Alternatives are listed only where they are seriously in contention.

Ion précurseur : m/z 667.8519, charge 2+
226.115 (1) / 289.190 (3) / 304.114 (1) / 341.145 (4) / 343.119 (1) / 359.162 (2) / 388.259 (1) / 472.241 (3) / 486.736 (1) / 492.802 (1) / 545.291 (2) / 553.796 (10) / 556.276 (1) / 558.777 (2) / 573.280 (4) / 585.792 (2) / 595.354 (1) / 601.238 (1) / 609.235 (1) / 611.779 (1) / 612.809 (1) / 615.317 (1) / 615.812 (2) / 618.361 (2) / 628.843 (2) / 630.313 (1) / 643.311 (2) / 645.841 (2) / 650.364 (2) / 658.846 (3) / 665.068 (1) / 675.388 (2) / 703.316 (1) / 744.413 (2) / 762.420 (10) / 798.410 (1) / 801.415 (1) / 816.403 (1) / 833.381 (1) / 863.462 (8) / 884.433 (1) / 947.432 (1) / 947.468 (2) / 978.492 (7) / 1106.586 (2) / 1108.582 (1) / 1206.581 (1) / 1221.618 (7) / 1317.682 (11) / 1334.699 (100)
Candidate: LDKDTSGVMVAAK - firm, 99%
Modified residues: none
Molecular formula: C56H99N15O20S
Precursor error: -1.4 ppm
Intensity explained: 77%
Backbone bonds with an ion: 10 of 12
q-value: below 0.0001
Protein match: Pseudouridine synthase (CCNA_00485, A0A0H3C4T0)
Residues: 161-173
Observed mass: 1333.689 Da
Marked peaks:
289.190 y(3)
304.114 internal DTS
388.259 y(4)
472.241 b(4)
545.291 y(11)-NH3++
553.796 y(11)++
573.280 b(5)
585.792 b(12)-H2O++
618.361 y(6)
658.846 parent-H2O++
675.388 y(7)
744.413 y(8)-H2O
762.420 y(8)
798.410 b(8)-H2O
816.403 b(8)
863.462 y(9)
947.432 b(9)
978.492 y(10)
1106.586 y(11)
1221.618 y(12)
1334.699 parent

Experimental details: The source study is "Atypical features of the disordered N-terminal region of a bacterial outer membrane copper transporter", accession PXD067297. The origin of the sample is Caulobacter vibrioides NA1000. Recorded for this sample: strain: NA1000; medium: PYE. Proteins were subjected to digestion with trypsin. Which instrument? timsTOF Pro.